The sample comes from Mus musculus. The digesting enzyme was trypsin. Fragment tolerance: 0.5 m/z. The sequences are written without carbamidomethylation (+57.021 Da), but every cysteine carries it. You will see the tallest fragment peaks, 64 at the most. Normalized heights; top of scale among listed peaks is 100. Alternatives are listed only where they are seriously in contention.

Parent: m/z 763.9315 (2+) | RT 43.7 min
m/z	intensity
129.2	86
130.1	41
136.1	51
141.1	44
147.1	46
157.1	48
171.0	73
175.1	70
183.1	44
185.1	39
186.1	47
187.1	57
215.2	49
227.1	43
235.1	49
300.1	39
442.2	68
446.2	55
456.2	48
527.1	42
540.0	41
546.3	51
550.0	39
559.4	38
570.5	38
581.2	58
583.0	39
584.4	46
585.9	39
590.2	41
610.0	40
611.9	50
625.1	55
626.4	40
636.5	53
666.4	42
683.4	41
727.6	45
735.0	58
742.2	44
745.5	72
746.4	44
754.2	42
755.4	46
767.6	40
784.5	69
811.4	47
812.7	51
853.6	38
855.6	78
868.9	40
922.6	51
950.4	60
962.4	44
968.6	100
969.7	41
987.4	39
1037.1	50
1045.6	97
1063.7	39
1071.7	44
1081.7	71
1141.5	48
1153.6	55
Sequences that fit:
- STEQILATLKGHTK | confident
Cleavages seen: 8 of 13 | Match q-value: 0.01 | Protein: Pre-mRNA-processing factor 19 (Prpf19, Q99KP6) | Taxon: Mus musculus | Order taken from the database: S1-Q4, G11-T13
Assignments:
ion	m/z
y9	968.6
y8	855.6
y10	1081.7
y7	784.5
y4	442.2
b4	446.2
y1	147.1
y6	683.4
y9 13C	969.7
b3-H2O	300.1
y5	570.5
b5	559.4